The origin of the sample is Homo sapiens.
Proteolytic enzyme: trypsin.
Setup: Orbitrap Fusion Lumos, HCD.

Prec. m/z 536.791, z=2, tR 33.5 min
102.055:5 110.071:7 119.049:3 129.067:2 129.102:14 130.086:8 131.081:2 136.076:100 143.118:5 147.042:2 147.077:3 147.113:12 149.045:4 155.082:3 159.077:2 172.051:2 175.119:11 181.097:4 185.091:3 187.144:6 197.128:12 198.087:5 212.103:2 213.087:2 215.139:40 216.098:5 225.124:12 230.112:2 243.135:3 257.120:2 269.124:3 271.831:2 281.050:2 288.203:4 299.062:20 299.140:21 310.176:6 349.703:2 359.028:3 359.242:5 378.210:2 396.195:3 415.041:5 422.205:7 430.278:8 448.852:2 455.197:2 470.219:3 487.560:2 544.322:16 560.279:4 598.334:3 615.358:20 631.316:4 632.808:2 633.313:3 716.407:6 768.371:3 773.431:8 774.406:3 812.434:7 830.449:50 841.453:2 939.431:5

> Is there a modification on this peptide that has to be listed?
No modifications to list.

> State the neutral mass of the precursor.
The value is 1071.567 Da, the product of (m/z − 1.00728) and 2.

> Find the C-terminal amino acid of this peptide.
R, arginine.

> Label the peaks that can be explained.
175.119	y(1)+ +R
288.203	y(2)+ +L
359.242	y(3)+ +A
430.278	y(4)+ +A
544.322	y(5)+ +N
615.358	y(6)+ +A
716.407	y(7)+ +T
773.431	y(8)+ +G
830.449	y(9)+ +G
243.135	b(2)+ +EL
598.334	y(6)-NH3+
349.703	y(7)-H2O++
378.210	y(8)-H2O++
812.434	y(9)-H2O+
225.124	b(2)-H2O+
102.055	a(1)+
215.139	a(2)+
198.087	int(GGT-H2O)
212.103	int(GTA-H2O)
216.098	int(GGT)
230.112	int(GTA)

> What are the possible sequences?
ELGGTANAALR (0.99)

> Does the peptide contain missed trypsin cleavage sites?
No site was missed.

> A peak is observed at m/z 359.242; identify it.
The ion at m/z 359.242 is y(3)+, corresponding to the last 3 residues (ALR), charge 1+.

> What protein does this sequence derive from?
Regulator of G-protein signaling 14 (RGS14, O43566), residues 247 to 257.